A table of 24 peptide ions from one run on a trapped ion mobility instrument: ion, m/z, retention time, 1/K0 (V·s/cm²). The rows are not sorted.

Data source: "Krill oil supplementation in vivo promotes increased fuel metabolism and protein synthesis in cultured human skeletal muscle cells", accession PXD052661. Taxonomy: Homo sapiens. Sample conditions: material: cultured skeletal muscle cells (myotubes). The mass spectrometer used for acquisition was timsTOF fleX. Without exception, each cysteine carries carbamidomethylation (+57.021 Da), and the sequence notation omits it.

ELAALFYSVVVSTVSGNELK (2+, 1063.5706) RT 62.0 min; 1/K0 = 1.095
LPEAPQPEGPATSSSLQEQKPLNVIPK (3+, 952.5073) RT 30.1 min; 1/K0 = 1.000
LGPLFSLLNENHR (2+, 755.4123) RT 37.8 min; 1/K0 = 0.970
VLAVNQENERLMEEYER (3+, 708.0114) RT 25.3 min; 1/K0 = 0.879
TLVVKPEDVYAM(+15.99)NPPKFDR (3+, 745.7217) RT 25.8 min; 1/K0 = 0.935
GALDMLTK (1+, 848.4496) RT 25.1 min; 1/K0 = 1.214
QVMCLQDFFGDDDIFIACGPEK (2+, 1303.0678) RT 56.5 min; 1/K0 = 1.205
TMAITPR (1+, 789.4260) RT 12.2 min; 1/K0 = 1.172
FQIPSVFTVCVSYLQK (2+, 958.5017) RT 53.5 min; 1/K0 = 1.054
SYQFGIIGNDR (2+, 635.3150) RT 27.4 min; 1/K0 = 0.862
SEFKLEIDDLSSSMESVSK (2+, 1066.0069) RT 38.8 min; 1/K0 = 1.102
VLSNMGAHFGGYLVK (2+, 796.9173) RT 27.7 min; 1/K0 = 1.039
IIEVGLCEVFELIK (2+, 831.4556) RT 59.2 min; 1/K0 = 0.973
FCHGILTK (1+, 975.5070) RT 11.8 min; 1/K0 = 1.271
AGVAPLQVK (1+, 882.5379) RT 16.7 min; 1/K0 = 1.247
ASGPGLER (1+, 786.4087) RT 7.9 min; 1/K0 = 1.163
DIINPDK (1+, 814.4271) RT 15.9 min; 1/K0 = 1.180
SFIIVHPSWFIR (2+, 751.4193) RT 42.1 min; 1/K0 = 0.963
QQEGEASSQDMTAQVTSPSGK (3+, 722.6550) RT 15.3 min; 1/K0 = 0.881
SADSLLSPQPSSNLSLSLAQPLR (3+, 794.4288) RT 45.1 min; 1/K0 = 0.939
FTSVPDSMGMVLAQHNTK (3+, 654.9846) RT 29.8 min; 1/K0 = 0.860
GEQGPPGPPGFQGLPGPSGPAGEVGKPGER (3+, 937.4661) RT 29.1 min; 1/K0 = 0.896
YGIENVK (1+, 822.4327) RT 12.9 min; 1/K0 = 1.202
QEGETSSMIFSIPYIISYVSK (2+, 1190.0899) RT 60.9 min; 1/K0 = 1.152